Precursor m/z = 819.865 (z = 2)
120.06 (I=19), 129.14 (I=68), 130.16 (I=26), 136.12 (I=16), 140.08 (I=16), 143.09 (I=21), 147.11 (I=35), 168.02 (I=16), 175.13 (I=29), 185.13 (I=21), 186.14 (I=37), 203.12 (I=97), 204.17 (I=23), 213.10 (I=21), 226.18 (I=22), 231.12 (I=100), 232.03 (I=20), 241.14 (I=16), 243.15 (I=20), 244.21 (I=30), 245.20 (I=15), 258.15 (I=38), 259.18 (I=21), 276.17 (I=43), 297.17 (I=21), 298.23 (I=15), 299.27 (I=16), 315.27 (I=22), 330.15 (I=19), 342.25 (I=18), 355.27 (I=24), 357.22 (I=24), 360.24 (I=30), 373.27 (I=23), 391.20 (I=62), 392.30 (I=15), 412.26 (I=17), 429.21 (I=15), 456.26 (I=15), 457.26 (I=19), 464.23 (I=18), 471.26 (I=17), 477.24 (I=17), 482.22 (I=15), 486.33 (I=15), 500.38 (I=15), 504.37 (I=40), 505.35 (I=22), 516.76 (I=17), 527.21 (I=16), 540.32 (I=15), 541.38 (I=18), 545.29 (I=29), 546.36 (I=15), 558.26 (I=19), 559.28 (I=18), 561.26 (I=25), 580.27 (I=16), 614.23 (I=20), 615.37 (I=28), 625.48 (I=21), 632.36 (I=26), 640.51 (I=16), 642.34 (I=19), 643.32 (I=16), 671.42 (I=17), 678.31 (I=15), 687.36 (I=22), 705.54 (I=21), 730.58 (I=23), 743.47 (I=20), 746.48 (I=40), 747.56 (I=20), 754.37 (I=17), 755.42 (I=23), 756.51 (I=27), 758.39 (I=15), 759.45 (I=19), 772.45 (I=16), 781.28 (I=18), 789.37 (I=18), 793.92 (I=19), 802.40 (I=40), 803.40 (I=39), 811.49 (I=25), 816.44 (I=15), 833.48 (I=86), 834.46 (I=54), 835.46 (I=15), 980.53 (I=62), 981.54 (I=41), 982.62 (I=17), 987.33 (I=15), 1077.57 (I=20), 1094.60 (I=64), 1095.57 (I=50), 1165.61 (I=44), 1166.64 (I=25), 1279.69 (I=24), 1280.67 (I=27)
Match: TEENANFSNQLDEK
How sure: 0.99
Runners-up: none
Molecular formula: C67H103N19O29
Calculated mass: 1637.7169 Da
Explained intensity: 50%
Cleavages seen: 12 of 13
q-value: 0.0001
Taxon: Exaiptasia diaphana
Observed mass: 1637.715 Da
Fragment ions: 120.06 is imm(F) | 129.14 is y1-18 | 147.11 is y1 | 203.12 is a2 | 213.10 is b2-18 | 231.12 is b2 | 276.17 is y2 | 342.25 is b3-18 | 360.24 is b3 | 373.27 is y3-18 | 391.20 is y3 | 392.30 is y3+i | 456.26 is b4-18 | 457.26 is b4-17 | 486.33 is y4-18 | 504.37 is y4 | 527.21 is b5-18 | 545.29 is b5 | 615.37 is y5-17 | 632.36 is y5 | 640.51 is y11^2 | 642.34 is b6-17 | 746.48 is y6 | 747.56 is y6+i | 789.37 is b7-17 | 816.44 is y7-17 | 833.48 is y7 | 834.46 is y7+i | 980.53 is y8 | 981.54 is y8+i | 1077.57 is y9-17 | 1094.60 is y9 | 1095.57 is y9+i | 1165.61 is y10 | 1166.64 is y10+i | 1279.69 is y11

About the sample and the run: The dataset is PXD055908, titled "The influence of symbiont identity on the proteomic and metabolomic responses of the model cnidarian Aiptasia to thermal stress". Sample species: Exaiptasia diaphana. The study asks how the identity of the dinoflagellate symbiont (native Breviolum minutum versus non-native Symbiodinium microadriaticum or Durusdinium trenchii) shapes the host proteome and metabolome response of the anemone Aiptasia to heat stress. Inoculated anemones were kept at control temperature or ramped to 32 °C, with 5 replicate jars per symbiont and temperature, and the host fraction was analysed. Sample details: material: host tissue fraction (symbionts removed). The proteins underwent trypsin digestion. Fragmentation: HCD; instrument: Orbitrap Fusion Lumos. Fragments were measured at unit resolution, so match them within 0.5 m/z.